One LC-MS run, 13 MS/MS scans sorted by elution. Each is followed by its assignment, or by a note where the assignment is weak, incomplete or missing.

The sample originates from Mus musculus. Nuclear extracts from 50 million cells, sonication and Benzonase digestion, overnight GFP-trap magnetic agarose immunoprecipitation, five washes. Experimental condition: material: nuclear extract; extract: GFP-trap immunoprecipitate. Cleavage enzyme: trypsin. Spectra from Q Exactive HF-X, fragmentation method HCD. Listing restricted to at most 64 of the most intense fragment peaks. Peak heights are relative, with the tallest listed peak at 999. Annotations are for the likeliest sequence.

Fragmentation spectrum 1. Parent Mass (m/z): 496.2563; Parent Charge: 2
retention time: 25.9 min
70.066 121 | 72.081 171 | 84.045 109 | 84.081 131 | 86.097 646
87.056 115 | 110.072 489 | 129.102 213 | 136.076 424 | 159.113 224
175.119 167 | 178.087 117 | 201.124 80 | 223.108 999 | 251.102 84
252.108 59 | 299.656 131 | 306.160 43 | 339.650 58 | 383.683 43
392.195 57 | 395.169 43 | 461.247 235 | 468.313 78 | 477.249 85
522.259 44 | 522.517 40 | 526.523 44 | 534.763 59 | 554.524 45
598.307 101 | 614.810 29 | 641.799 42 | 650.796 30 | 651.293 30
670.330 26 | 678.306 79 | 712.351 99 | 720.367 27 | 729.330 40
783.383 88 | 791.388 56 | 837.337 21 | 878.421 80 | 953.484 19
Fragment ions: none made
Peptide matches: no reliable match

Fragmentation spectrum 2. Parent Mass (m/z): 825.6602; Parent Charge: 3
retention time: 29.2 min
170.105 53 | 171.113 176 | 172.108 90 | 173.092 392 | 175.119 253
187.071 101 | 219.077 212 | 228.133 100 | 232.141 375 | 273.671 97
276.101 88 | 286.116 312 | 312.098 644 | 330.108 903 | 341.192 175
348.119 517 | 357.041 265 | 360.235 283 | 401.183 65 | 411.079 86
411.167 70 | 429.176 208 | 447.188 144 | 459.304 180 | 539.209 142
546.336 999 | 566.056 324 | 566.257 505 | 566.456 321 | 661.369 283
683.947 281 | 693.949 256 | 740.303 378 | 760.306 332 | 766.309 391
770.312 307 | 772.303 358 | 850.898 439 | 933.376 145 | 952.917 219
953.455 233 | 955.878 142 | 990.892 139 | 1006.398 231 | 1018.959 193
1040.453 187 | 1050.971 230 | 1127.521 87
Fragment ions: none made
Peptide matches: unknown

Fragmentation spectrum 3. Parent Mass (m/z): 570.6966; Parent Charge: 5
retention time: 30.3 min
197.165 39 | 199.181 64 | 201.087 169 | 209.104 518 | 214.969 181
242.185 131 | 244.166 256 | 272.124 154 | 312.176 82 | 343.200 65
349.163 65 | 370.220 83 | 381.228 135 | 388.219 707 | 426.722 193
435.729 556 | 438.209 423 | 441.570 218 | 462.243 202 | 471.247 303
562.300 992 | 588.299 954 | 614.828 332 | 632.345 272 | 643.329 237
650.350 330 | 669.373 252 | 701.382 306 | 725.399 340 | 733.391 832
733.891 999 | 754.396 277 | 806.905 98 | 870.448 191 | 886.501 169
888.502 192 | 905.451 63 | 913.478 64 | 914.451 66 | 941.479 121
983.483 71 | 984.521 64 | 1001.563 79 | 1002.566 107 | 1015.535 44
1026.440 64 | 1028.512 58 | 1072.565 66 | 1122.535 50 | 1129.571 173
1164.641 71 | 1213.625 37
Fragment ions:
y5	588.299
b2	209.104
b5	438.209
y12^2+	614.828
y13^2+	650.350
y6	701.382
y11	1129.571
y8	886.501
int AEA	272.124
y10	1072.565
b4-H2O	349.163
b11-H2O	1122.535
y9	1015.535
Peptide matches:
1. HAASAPPHNKEPLAEAVGGEGKLPSQEK, 90%
Precursor error: -0.1 ppm
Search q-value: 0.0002
Residues whose order the peaks leave open: H1-A2, A3-A5, P6-E15, G21-K22, P24-K28
Looks chimeric with: LSAHTMLPGSK (2+), giving y4 388.219, y6 632.345, y7 733.391, b7 754.396, y8 870.448, y10 1028.512

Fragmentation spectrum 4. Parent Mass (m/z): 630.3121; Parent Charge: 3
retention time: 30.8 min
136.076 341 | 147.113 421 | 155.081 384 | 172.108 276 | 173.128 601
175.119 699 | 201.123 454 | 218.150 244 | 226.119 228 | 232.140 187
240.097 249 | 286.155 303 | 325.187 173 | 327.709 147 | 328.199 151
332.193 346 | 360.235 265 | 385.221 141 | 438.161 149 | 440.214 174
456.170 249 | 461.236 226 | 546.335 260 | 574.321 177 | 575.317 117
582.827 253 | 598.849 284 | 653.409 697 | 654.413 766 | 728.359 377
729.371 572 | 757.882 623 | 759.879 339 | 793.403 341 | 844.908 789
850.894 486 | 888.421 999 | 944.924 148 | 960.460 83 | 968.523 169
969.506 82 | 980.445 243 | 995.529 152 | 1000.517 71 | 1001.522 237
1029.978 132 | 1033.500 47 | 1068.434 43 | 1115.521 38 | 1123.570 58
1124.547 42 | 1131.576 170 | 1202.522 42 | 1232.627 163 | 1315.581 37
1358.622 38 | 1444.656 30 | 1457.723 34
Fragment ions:
y16^2+	888.421
y15^2+	844.908
y13^2+	757.882
a2	173.128
y12^2+	729.371
b2	201.123
y1	147.113
int GP	155.081
y3	332.193
y14^2+	793.403
Y immonium	136.076
int PQ	226.119
y4	461.236
y5	574.321
y9	1131.576
y8	968.523
y10	1232.627
y12	1457.723
Peptide matches:
1. ISCAGPQTYKEHLEGQK, 99%
Precursor error: -0.2 ppm
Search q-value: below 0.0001
Residues whose order the peaks leave open: P6-Q7, K10-H12, G15-Q16

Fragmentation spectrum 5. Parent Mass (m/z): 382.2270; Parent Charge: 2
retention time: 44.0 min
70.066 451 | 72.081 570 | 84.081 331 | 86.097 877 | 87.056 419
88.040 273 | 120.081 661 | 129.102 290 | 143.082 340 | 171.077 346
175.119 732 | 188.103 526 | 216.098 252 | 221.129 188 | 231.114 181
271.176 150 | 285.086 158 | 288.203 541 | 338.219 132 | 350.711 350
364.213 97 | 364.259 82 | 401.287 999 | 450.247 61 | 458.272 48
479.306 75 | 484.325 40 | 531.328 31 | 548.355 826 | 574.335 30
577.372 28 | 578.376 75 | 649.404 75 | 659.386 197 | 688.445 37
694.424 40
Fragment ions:
y3	401.287
L/I immonium	86.097
y4	548.355
y1	175.119
F immonium	120.081
y2	288.203
a3	188.103
b3	216.098
y2-NH3	271.176
y4-NH3	531.328
Peptide matches:
1. AGSFLIR, 55%

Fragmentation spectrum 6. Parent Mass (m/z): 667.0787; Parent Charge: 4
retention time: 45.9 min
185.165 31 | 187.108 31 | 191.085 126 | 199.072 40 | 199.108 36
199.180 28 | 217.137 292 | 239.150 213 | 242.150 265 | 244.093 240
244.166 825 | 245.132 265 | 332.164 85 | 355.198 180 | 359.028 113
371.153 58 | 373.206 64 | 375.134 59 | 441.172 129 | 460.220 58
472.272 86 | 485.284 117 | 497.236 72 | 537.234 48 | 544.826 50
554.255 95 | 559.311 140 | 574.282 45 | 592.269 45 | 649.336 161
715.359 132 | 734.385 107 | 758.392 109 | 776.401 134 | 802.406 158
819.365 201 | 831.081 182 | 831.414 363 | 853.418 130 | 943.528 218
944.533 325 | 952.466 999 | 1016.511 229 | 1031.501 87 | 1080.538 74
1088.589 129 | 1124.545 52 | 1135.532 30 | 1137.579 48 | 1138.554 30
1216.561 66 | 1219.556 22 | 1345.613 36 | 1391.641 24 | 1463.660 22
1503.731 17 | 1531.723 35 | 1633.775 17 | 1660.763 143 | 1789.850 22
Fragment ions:
y17^2+	952.466
y2	244.166
y22^3+ M+1	831.414
int ML-CO	217.137
int ML	245.132
int LQ	242.150
b3-H2O	244.093
y18^2+	1016.511
y22^3+	831.081
y3-H2O	355.198
y5	559.311
y15^2+	853.418
y20^3+	758.392
b10	1031.501
y4	472.272
int SML	332.164
y19^2+	1080.538
y11	1216.561
y3	373.206
b4-H2O	375.134
int SMLQ	460.220
int PT	199.108
y3^2+	187.108
b21-NH3^2+	1138.554
y16-NH3	1789.850
Peptide matches:
1. SSSMLQKPTAYVRPMDGQESVEPK, 99%
Precursor error: -1.1 ppm
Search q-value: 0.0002
Residues whose order the peaks leave open: S3-M4, P8-T9, Y11-R13, P14-E19, P23-K24

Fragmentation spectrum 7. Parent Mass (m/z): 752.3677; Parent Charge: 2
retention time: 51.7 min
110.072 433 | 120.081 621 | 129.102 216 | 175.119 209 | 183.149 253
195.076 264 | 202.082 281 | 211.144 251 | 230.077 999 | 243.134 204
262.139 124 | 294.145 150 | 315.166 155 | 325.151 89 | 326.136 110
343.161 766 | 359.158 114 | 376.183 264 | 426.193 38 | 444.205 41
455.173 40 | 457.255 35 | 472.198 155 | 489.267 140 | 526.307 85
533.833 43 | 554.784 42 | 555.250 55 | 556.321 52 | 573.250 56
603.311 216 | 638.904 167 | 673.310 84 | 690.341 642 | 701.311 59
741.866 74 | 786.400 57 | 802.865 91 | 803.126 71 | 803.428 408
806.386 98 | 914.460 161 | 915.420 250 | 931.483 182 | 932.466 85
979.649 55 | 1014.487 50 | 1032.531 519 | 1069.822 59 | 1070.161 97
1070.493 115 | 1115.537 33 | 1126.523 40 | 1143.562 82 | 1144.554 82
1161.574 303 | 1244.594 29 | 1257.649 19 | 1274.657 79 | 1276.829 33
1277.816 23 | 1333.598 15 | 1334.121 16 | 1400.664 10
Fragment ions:
b2	230.077
b3	343.161
y6	690.341
y9	1032.531
y7	803.428
y10	1161.574
a2	202.082
y3	376.183
y5	603.311
y1-H2O	129.102
int LE	243.134
y8	931.483
y8-NH3	914.460
a3	315.166
y4	489.267
y2	262.139
y3-NH3	359.158
b3-NH3	326.136
b3-H2O	325.151
y6-NH3	673.310
y10-H2O	1143.562
y10-NH3	1144.554
y11	1274.657
b6	701.311
y7-NH3	786.400
b5	573.250
b4-NH3	455.173
Peptide matches:
1. NDLETQISNLNDK, 99%
Precursor error: -0.3 ppm
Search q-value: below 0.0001
Residues whose order the peaks leave open: N1-D2, D12-K13

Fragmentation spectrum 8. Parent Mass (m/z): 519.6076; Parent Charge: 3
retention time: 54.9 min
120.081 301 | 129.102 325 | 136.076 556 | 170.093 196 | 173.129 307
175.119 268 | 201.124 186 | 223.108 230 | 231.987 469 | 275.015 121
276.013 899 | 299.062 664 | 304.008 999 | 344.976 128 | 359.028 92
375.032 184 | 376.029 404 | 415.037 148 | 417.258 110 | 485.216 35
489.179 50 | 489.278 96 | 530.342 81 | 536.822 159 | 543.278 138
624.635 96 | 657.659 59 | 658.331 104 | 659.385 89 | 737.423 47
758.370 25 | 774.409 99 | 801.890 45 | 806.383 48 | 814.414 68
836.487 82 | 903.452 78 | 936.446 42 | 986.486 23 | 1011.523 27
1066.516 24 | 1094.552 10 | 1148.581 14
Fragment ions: none made
Peptide matches: no peptide assigned

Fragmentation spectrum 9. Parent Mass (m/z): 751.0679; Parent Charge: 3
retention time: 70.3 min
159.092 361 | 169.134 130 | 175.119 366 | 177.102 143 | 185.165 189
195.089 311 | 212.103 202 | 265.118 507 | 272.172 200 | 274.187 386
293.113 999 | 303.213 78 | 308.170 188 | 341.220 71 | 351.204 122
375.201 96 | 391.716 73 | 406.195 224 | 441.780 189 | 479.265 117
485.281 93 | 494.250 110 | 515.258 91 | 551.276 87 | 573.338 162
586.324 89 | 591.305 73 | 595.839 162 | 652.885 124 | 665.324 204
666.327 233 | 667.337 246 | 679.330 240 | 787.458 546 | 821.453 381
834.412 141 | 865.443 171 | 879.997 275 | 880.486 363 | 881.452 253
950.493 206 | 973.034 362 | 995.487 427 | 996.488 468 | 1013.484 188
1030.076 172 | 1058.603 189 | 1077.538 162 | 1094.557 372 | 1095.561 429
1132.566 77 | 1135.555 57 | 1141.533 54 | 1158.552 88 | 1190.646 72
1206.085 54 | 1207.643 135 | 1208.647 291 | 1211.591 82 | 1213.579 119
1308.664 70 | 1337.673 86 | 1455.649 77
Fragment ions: none made
Peptide matches: none found

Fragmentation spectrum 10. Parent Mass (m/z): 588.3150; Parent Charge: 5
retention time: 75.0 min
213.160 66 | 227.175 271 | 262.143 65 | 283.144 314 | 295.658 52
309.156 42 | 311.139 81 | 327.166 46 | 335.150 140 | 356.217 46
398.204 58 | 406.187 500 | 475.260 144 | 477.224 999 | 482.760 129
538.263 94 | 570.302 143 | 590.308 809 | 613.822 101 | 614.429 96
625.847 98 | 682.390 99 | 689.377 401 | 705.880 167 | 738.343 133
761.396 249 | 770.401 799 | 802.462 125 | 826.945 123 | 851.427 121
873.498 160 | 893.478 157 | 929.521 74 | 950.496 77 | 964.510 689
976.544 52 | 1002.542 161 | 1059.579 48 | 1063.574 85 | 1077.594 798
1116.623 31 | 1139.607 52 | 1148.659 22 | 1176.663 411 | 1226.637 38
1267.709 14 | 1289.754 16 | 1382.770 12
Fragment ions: none made
Peptide matches: none found

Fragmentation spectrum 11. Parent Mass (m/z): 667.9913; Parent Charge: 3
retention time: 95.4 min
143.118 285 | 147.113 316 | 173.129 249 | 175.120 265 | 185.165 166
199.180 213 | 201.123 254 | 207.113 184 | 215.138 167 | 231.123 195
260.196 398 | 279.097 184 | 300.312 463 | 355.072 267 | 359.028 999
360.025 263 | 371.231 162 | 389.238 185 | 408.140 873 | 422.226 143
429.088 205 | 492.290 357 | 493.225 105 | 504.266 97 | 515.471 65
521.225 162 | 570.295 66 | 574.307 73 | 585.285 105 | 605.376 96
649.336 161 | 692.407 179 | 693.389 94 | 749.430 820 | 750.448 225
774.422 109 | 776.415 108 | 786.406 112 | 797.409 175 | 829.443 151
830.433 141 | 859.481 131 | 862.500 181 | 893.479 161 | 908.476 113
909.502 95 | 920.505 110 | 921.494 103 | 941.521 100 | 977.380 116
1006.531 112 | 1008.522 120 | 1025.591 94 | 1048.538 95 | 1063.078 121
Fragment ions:
int DEY	408.140
y7	749.430
y4	492.290
y1	175.120
b2	201.123
a2	173.129
y8	862.500
y6	692.407
int DEYL	521.225
int LGSL	371.231
b9	977.380
y5	605.376
y9	1025.591
Peptide matches:
1. SLNEASMDEYLGSLGLFR, 90%
Precursor error: +0.4 ppm
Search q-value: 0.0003
Residues whose order the peaks leave open: S1-L2, N3-E9, G15-F17

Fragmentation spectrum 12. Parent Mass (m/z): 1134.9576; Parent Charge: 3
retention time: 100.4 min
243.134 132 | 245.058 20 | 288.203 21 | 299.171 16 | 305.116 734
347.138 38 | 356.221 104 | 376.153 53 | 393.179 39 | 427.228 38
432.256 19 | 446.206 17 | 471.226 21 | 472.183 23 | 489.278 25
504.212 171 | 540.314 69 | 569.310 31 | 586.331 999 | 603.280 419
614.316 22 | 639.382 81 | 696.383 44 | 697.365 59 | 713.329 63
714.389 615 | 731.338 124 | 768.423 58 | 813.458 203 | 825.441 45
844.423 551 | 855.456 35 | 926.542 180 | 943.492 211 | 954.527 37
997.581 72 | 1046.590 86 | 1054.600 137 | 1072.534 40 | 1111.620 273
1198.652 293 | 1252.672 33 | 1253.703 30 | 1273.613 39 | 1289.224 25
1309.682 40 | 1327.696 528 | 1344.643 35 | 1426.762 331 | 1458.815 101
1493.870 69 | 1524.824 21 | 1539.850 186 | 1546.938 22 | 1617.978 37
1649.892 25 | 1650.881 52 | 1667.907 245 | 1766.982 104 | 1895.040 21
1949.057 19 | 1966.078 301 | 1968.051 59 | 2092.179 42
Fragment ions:
b2	243.134
b3	356.221
y28^2+	1458.815
y20^2+	1046.590
y15	1493.870
y20	2092.179
y24^2+	1253.703
y25^2+	1289.224
Peptide matches:
1. IEIMPELADSLVPMEIKPGISLATVSAVLHTK, 60%

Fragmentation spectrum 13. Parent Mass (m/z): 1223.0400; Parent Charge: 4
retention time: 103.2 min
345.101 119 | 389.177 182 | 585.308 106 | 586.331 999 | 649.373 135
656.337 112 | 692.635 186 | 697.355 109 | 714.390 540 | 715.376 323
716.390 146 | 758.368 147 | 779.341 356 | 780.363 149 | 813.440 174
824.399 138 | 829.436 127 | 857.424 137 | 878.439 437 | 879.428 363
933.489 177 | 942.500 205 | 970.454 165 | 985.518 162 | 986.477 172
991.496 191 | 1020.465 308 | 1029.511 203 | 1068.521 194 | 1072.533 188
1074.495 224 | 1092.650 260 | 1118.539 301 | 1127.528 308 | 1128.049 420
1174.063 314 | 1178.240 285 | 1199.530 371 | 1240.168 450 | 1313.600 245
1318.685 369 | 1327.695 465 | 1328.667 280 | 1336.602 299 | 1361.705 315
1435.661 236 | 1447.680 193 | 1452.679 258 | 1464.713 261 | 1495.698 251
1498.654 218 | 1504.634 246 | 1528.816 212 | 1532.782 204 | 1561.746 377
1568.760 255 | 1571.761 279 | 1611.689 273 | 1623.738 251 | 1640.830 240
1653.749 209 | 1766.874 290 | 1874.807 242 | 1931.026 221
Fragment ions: none made
Peptide matches: no confident match